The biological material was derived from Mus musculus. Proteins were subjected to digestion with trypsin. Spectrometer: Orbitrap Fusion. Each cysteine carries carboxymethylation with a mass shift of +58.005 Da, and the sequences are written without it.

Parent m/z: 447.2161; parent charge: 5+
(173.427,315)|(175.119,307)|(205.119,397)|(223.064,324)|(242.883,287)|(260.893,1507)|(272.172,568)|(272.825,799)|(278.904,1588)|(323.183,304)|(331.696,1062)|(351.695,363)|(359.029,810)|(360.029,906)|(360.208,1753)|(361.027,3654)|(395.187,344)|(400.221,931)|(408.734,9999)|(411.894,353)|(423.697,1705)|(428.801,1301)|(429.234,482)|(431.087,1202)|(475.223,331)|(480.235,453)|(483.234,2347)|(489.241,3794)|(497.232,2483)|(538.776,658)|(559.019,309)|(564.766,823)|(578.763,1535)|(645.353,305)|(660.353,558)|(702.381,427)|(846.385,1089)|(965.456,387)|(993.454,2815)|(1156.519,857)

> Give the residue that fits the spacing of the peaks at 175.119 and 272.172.
A difference of 97.053 is observed; it matches proline (P), residue mass 97.053.

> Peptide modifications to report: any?
No reportable modification.

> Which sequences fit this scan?
VTHAHNEGFYVCPGPHRPR
P(correct): 0.99

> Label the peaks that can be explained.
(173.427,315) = n/a|(175.119,307) = y1|(205.119,397) = n/a|(223.064,324) = n/a|(242.883,287) = n/a|(260.893,1507) = n/a|(272.172,568) = y2|(272.825,799) = y7+++|(278.904,1588) = n/a|(323.183,304) = y5-NH3++|(331.696,1062) = y5++|(351.695,363) = y6-NH3++|(359.029,810) = n/a|(360.029,906) = n/a|(360.208,1753) = y6++|(361.027,3654) = n/a|(395.187,344) = b7++|(400.221,931) = y7-NH3++|(408.734,9999) = y7++|(411.894,353) = n/a|(423.697,1705) = b8++|(428.801,1301) = n/a|(429.234,482) = n/a|(431.087,1202) = n/a|(475.223,331) = n/a|(480.235,453) = n/a|(483.234,2347) = n/a|(489.241,3794) = y8++|(497.232,2483) = b9++|(538.776,658) = y9++|(559.019,309) = n/a|(564.766,823) = n/a|(578.763,1535) = b10++|(645.353,305) = y5-NH3|(660.353,558) = n/a|(702.381,427) = y6-NH3|(846.385,1089) = b8|(965.456,387) = a9|(993.454,2815) = b9|(1156.519,857) = b10